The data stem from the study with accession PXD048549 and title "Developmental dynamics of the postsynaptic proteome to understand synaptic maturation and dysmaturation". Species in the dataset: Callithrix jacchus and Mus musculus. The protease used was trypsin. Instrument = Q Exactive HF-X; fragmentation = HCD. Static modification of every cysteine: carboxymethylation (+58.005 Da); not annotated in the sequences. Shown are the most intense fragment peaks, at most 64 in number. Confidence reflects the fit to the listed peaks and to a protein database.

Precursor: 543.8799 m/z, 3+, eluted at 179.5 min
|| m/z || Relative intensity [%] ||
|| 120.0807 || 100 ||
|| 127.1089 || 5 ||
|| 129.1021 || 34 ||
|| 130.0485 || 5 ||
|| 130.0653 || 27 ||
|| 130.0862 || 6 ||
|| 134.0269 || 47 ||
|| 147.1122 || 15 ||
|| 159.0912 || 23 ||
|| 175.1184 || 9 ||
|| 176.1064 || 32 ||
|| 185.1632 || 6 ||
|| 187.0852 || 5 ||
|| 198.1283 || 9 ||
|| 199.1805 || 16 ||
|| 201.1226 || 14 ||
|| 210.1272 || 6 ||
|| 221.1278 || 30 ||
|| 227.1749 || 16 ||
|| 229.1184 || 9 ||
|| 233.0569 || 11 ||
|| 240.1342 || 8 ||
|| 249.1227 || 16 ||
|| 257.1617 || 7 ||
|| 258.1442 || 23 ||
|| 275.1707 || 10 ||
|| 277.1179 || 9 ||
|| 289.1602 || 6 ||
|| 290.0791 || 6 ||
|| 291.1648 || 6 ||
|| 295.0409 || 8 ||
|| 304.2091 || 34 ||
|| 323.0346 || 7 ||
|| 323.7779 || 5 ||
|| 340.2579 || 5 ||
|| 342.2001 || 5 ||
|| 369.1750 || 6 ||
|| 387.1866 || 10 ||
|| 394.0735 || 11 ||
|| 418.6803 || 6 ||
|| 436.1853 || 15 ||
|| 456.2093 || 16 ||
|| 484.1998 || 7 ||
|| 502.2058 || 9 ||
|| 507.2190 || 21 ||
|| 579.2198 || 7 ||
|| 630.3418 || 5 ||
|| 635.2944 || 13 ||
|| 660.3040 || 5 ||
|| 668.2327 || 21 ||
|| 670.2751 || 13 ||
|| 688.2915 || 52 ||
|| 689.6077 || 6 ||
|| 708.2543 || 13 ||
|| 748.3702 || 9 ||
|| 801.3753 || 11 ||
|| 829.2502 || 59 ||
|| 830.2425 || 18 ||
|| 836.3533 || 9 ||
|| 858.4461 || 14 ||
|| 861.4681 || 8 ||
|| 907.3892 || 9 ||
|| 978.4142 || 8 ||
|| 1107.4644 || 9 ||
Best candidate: KEEDWICCACQK
Estimated probability: 99%
Monoisotopic mass: 1628.6157 Da | Share of listed intensity explained: 36% | Bond coverage: 9 of 11 | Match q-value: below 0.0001 | Neutral mass: 1628.618 Da | Order not fixed by the main ion series: K1-E2, D4-W5
Assignments: 129.10 is y_1-H2O, 130.09 is y_1-NH3, 147.11 is y_1, 159.09 is W immonium, 240.13 is b_2-H2O, 257.16 is y_2-H2O, 258.14 is b_2, 275.17 is y_2, 369.18 is b_3-H2O, 387.19 is b_3, 394.07 is internal CCA, 436.19 is y_3, 484.20 is b_4-H2O, 507.22 is y_4, 668.23 is y_5, 670.28 is b_5-H2O, 688.29 is b_5, 801.38 is b_6, 829.25 is y_6